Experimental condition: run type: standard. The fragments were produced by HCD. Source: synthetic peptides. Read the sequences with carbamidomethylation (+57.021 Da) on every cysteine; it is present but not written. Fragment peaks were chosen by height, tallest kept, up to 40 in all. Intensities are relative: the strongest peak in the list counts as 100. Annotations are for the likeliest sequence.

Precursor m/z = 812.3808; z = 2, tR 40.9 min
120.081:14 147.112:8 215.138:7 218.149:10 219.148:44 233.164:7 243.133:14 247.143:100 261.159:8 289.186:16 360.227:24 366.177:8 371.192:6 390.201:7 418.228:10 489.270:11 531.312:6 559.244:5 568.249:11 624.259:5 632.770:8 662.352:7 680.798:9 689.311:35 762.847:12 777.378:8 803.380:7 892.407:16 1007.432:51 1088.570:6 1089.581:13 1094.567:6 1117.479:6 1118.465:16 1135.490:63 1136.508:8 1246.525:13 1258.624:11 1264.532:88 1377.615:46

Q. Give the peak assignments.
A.
- 147.112: y1 +K
- 218.149: y2 +A
- 289.186: y3 +A
- 418.228: y4 +E
- 531.312: y5 +L
- 662.352: y6 +M
- 777.378: y7 +D
- 892.407: y8 +D
- 1007.432: y9 +D
- 1135.490: y10 +Q
- 568.249: y10(2+)
- 1264.532: y11 +E
- 632.770: y11(2+)
- 1377.615: y12 +I
- 689.311: y12(2+)
- 762.847: y13(2+) +F
- 247.143: b2 +VF
- 360.227: b3 +I
- 489.270: b4 +E
- 1117.479: y10-H2O
- 1118.465: y10-NH3
- 559.244: y10-H2O(2+)
- 1246.525: y11-H2O
- 624.259: y11-NH3(2+)
- 680.798: y12-NH3(2+)
- 219.148: a2
- 803.380: precursor-H2O(2+)
- 215.138: internal-IE-CO
- 233.164: internal-FI-CO
- 243.133: internal-IE
- 261.159: internal-FI
- 371.192: internal-IEQ
- 390.201: internal-FIE
- 120.081: imm(F)

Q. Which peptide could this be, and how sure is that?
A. VFIEQDDDMLEAAK
How sure: 99%

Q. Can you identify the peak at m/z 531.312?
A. m/z 531.312: y5, the last 5 residues (LEAAK), charge 1+.